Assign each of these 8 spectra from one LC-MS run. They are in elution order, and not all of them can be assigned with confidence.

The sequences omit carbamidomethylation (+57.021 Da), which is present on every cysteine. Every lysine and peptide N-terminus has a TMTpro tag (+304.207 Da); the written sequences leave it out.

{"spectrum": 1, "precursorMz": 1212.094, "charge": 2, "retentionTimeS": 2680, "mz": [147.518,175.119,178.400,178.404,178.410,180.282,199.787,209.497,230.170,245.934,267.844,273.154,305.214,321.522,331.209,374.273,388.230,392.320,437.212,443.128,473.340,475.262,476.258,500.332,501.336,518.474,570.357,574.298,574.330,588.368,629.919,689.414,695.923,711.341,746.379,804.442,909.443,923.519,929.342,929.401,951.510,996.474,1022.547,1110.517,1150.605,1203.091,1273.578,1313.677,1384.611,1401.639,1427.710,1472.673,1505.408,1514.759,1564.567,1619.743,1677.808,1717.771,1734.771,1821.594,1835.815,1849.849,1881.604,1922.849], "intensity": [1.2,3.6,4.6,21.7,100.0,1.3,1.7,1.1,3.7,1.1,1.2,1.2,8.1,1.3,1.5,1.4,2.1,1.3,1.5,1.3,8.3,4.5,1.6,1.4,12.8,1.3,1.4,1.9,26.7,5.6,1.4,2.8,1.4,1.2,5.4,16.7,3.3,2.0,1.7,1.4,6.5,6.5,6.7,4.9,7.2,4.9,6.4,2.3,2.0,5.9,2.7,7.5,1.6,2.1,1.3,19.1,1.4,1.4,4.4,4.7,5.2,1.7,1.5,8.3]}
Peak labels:
m/z 175.119: y1 +R
m/z 331.209: y3 +GV
m/z 388.230: y4 +G
m/z 475.262: y5 +S
m/z 574.330: y6 +V
m/z 746.379: y8 +GD
m/z 909.443: y9 +Y
m/z 996.474: y10 +S
m/z 1110.517: y11 +N
m/z 1273.578: y12 +Y
m/z 1401.639: y13 +Q
m/z 1472.673: y14 +A
m/z 1619.743: y15 +F
m/z 1734.771: y16 +D
m/z 1835.815: y17 +T
m/z 1922.849: y18 +S
m/z 501.336: b2 +PV
m/z 588.368: b3 +S
m/z 689.414: b4 +T
m/z 804.442: b5 +D
m/z 951.510: b6 +F
m/z 1022.547: b7 +A
m/z 1150.605: b8 +Q
m/z 1313.677: b9 +Y
m/z 1427.710: b10 +N
m/z 1677.808: b12 +SY
m/z 1849.849: b14 +GD
m/z 1384.611: y13-NH3
m/z 570.357: b3-H2O
m/z 374.273: a1
m/z 473.340: a2
m/z 923.519: a6
m/z 1203.091: p-H2O++
m/z 305.214: intact tag
What it could be:
- PVSTDFAQYNSYGDVSGGVR: 0.99

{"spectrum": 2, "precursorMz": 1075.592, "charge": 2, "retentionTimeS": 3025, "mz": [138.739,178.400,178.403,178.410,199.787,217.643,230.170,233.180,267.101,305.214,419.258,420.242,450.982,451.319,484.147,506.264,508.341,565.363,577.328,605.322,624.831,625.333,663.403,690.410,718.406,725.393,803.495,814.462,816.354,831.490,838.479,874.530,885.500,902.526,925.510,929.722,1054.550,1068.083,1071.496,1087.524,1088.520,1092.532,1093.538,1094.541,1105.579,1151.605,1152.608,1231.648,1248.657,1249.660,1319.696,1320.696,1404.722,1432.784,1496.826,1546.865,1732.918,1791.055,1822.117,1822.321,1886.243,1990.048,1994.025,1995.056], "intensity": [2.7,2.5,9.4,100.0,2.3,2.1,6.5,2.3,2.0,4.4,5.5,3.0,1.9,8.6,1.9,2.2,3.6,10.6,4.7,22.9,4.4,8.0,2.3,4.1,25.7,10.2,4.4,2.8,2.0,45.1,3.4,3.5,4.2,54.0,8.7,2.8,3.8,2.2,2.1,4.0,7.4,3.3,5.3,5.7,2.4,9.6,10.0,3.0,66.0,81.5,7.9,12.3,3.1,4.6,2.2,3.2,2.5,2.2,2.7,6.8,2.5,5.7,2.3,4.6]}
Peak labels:
m/z 451.319: y1 +K
m/z 508.341: y2 +G
m/z 565.363: y3 +G
m/z 725.393: y4 +C
m/z 838.479: y5 +L
m/z 925.510: y6 +S
m/z 1054.550: y7 +E
m/z 1151.605: y8 +P
m/z 1248.657: y9 +P
m/z 624.831: y9++
m/z 1319.696: y10 +A
m/z 1432.784: y11 +L
m/z 419.258: b1 +N
m/z 605.322: b3 +GE
m/z 718.406: b4 +I
m/z 831.490: b5 +L
m/z 902.526: b6 +A
m/z 814.462: b5-NH3
m/z 885.500: b6-NH3
m/z 577.328: a3
m/z 690.410: a4
m/z 803.495: a5
m/z 874.530: a6
m/z 305.214: intact tag
m/z 1152.608: y8 iso1
m/z 1249.660: y9 iso1
m/z 1320.696: y10 iso1
What it could be:
- NGEILAPPESLCGGK: 0.99

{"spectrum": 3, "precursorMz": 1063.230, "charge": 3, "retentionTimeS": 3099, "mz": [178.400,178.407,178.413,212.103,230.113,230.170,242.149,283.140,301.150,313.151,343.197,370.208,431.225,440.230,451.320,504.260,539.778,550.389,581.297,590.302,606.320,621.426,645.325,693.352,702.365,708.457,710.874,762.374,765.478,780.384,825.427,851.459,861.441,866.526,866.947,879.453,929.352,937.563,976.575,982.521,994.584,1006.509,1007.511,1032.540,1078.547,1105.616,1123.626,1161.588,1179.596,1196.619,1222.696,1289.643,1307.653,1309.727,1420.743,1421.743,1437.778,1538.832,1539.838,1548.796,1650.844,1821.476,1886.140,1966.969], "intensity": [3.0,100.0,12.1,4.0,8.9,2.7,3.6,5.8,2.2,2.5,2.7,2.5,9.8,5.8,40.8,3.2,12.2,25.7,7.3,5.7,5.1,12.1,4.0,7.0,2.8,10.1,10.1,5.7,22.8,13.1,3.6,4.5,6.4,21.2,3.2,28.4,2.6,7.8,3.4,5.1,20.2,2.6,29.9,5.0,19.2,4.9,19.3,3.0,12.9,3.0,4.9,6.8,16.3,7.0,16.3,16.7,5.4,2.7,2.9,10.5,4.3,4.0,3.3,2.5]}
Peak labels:
m/z 451.320: y1 +K
m/z 550.389: y2 +V
m/z 621.426: y3 +A
m/z 708.457: y4 +S
m/z 765.478: y5 +G
m/z 866.526: y6 +T
m/z 937.563: y7 +A
m/z 994.584: y8 +G
m/z 1123.626: y9 +E
m/z 1222.696: y10 +V
m/z 1309.727: y11 +S
m/z 1437.778: y12 +Q
m/z 1538.832: y13 +T
m/z 606.320: b3 +N[-17.0265]GF
m/z 693.352: b4 +S
m/z 780.384: b5 +S
m/z 879.453: b6 +V
m/z 1007.511: b7 +Q
m/z 1078.547: b8 +A
m/z 1179.596: b9 +T
m/z 1307.653: b10 +Q
m/z 1420.743: b11 +L
m/z 1548.796: b12 +Q
m/z 976.575: y8-H2O
m/z 1105.616: y9-H2O
m/z 762.374: b5-H2O
m/z 861.441: b6-H2O
m/z 1161.588: b9-H2O
m/z 1289.643: b10-H2O
m/z 851.459: a6
m/z 212.103: int. TQ-H2O
m/z 230.113: int. TQ
m/z 242.149: int. QL
m/z 283.140: int. QAT-H2O
m/z 301.150: int. QAT
m/z 343.197: int. TQL
m/z 370.208: int. QLQ
m/z 1421.743: b11 iso1
m/z 1539.838: y13 iso1
What it could be:
- N[-17.0265]GFSSVQATQLQTTQSVEGATGSAVK: 0.70

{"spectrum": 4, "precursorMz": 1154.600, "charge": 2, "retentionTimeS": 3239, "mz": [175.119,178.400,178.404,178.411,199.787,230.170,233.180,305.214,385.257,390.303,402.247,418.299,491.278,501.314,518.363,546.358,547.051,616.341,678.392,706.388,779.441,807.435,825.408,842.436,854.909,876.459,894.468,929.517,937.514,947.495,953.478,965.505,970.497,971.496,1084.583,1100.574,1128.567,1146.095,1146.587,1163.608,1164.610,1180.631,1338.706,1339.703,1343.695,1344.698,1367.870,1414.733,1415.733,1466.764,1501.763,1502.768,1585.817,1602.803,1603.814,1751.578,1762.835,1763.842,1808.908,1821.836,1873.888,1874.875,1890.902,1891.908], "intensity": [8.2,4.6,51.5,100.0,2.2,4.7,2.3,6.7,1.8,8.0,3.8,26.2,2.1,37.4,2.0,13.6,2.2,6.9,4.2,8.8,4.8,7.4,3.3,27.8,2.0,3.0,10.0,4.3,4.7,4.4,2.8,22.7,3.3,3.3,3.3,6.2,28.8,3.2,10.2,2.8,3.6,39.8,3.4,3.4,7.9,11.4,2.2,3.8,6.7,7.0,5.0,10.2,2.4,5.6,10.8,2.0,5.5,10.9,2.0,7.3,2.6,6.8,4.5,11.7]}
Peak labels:
m/z 175.119: y1 +R
m/z 402.247: y3 +NL
m/z 501.314: y4 +V
m/z 616.341: y5 +D
m/z 842.436: y7 +PE
m/z 970.497: y8 +Q
m/z 1180.631: y10 +PL
m/z 1343.695: y11 +Y
m/z 1414.733: y12 +A
m/z 1501.763: y13 +S
m/z 1602.803: y14 +T
m/z 1762.835: y15 +C
m/z 1890.902: y16 +Q
m/z 418.299: b1 +L
m/z 546.358: b2 +Q
m/z 706.388: b3 +C
m/z 807.435: b4 +T
m/z 894.468: b5 +S
m/z 965.505: b6 +A
m/z 1128.567: b7 +Y
m/z 1338.706: b9 +PL
m/z 1466.764: b10 +Q
m/z 825.408: y7-NH3
m/z 1163.608: y10-NH3
m/z 1873.888: y16-NH3
m/z 876.459: b5-H2O
m/z 947.495: b6-H2O
m/z 390.303: a1
m/z 518.363: a2
m/z 678.392: a3
m/z 779.441: a4
m/z 937.514: a6
m/z 1100.574: a7
m/z 1146.095: p-NH3++
m/z 305.214: intact tag
m/z 971.496: y8 iso1
m/z 1164.610: y10-NH3 iso1
m/z 1339.703: b9 iso1
m/z 1344.698: y11 iso1
m/z 1603.814: y14 iso1
m/z 1763.842: y15 iso1
What it could be:
- LQCTSAYPLQPEDVNLR: 0.99

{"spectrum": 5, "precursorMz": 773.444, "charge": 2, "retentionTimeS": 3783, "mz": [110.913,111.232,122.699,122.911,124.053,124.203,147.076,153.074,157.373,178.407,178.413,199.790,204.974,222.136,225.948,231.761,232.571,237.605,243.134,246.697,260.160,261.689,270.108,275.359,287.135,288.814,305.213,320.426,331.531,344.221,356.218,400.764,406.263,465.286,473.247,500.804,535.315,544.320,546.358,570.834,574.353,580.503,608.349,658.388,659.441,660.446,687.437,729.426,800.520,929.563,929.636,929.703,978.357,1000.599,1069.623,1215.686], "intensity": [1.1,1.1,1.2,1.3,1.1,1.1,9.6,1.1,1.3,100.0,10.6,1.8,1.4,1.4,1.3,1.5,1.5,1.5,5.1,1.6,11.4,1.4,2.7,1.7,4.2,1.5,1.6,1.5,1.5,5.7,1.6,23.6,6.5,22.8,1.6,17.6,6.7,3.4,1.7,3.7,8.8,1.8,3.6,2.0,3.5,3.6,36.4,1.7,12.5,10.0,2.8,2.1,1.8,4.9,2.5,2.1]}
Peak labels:
m/z 147.076: y1 +Q
m/z 260.160: y2 +I
m/z 406.263: b1 +T
m/z 574.353: b3 +PA
m/z 687.437: b4 +I
m/z 800.520: b5 +L
m/z 929.563: b6 +E
m/z 1000.599: b7 +A
m/z 1215.686: b10 +SAG
m/z 243.134: y2-NH3
m/z 1069.623: b8-H2O
m/z 546.358: a3
m/z 659.441: a4
m/z 287.135: int. ASAG
m/z 356.218: int. ILE
m/z 305.213: intact tag
What it could be:
- TPAILEASAGAIQ: 0.99

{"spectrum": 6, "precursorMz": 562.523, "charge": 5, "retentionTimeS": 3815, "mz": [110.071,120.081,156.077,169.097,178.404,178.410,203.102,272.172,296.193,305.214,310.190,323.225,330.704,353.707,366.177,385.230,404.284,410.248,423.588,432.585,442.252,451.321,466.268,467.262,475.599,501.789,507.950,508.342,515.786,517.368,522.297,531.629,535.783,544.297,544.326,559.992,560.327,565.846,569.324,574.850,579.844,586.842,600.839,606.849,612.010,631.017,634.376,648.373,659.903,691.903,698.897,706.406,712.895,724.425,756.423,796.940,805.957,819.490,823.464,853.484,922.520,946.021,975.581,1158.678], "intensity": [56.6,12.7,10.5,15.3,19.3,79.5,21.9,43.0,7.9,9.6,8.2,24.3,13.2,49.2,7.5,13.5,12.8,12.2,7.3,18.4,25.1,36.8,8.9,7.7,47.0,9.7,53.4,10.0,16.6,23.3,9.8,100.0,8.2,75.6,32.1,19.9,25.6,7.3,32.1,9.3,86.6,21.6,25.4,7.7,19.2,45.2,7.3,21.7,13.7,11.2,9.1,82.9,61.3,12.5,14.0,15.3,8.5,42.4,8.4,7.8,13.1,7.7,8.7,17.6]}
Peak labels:
m/z 451.321: y1 +K
m/z 508.342: y2 +G
m/z 296.193: y3++ +T[-18.0106]
m/z 706.406: y4 +D
m/z 353.707: y4++
m/z 819.490: y5 +L
m/z 410.248: y5++
m/z 975.581: y7 +GV
m/z 544.326: b7++
m/z 1158.678: b8 +A
m/z 579.844: b8++
m/z 648.373: b9++ +H
m/z 432.585: b9+++
m/z 712.895: b10++ +E
m/z 475.599: b10+++
m/z 507.950: b11+++ +P
m/z 796.940: b12++ +A
m/z 531.629: b12+++
m/z 853.484: b13++ +I
m/z 569.324: b13+++
m/z 612.010: b14+++ +Q
m/z 946.021: b15++ +G
m/z 631.017: b15+++
m/z 169.097: int. PA
m/z 467.262: int. PAIQG
m/z 110.071: H immonium
m/z 305.214: intact tag
What it could be:
- RLEAELAAHEPAIQGVLDT[-18.0106]GK: 0.75
- RLEAELAAHEPAIQGVLD[-18.0106]TGK: 0.15
These differ only in where the modification sits.

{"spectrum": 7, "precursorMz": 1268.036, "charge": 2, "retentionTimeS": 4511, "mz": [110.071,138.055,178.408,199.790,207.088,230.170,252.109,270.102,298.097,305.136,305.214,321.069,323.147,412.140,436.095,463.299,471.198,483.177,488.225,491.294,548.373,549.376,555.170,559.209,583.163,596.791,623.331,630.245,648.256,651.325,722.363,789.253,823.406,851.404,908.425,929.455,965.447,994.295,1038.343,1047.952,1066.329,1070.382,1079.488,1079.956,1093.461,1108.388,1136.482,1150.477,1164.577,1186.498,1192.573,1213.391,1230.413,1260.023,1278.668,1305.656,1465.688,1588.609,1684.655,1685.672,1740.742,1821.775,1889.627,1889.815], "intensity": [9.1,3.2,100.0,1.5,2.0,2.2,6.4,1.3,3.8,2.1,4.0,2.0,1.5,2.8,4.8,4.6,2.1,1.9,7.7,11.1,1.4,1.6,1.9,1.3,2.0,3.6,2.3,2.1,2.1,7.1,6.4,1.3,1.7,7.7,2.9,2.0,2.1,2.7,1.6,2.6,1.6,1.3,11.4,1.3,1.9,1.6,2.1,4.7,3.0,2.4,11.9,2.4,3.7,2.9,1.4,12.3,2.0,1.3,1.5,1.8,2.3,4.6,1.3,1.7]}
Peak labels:
m/z 488.225: y4
m/z 648.256: y5 +C
m/z 1070.382: y8 +CDF
m/z 1230.413: y9 +C
m/z 1684.655: y14
m/z 491.294: b1 +W
m/z 651.325: b2 +C
m/z 722.363: b3 +A
m/z 851.404: b4 +E
m/z 908.425: b5 +G
m/z 965.447: b6 +G
m/z 1079.488: b7 +N
m/z 1192.573: b8 +L
m/z 1305.656: b9 +I
m/z 1465.688: b10 +C
m/z 1740.742: b12 +CD
m/z 471.198: y4-NH3
m/z 1213.391: y9-NH3
m/z 463.299: a1
m/z 623.331: a2
m/z 823.406: a4
m/z 1164.577: a8
m/z 323.147: int. HNA
m/z 412.140: int. CHN
m/z 436.095: int. CCD
m/z 483.177: int. CHNA
m/z 559.209: int. FCHN
m/z 583.163: int. CCDF
m/z 110.071: H immonium
m/z 305.214: intact tag
m/z 1685.672: y14 iso1
What it could be:
- WCAEGGNLICCDFCHNAF: 0.99

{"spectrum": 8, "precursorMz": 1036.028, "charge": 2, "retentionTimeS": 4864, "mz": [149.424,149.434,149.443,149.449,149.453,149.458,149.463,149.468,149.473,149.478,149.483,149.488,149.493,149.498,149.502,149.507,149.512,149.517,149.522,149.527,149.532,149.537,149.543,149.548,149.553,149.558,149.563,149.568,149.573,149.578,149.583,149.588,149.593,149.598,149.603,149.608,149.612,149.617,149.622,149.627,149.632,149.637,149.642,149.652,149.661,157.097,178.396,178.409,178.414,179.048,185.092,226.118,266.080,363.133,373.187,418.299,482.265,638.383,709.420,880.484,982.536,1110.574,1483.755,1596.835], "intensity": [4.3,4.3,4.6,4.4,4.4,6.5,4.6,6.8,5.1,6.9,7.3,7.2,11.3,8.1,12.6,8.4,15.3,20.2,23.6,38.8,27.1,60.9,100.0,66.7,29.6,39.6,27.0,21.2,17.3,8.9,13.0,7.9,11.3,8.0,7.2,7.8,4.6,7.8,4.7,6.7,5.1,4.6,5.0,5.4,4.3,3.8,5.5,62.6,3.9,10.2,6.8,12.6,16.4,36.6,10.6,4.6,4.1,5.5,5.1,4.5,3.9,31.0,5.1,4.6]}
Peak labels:
m/z 179.048: y1 +C
m/z 266.080: y2 +S
m/z 363.133: y3 +P
m/z 418.299: b1 +L
m/z 638.383: b3 +GY
m/z 709.420: b4 +A
m/z 880.484: b6 +GN
m/z 1110.574: b8 +TE
What it could be:
- LGYAGNTEPQFIIPSC: 0.80

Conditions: Biological source: Homo sapiens. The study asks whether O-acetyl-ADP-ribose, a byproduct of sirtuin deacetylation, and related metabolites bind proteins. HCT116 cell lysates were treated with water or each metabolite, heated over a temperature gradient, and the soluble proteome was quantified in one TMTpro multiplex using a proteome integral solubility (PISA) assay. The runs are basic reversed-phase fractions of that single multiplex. Sample conditions: strain: HCT116; material: cell lysate; extract: soluble fraction after 48-58 °C heat gradient; multiplexed treatments: water control, O-acetyl-ADP-ribose, ADP-ribose, nicotinamide, NAD, AMP (1 mM each). Proteolytic enzyme: trypsin. Fragment spectra were generated by HCD and measured on Orbitrap Fusion Lumos.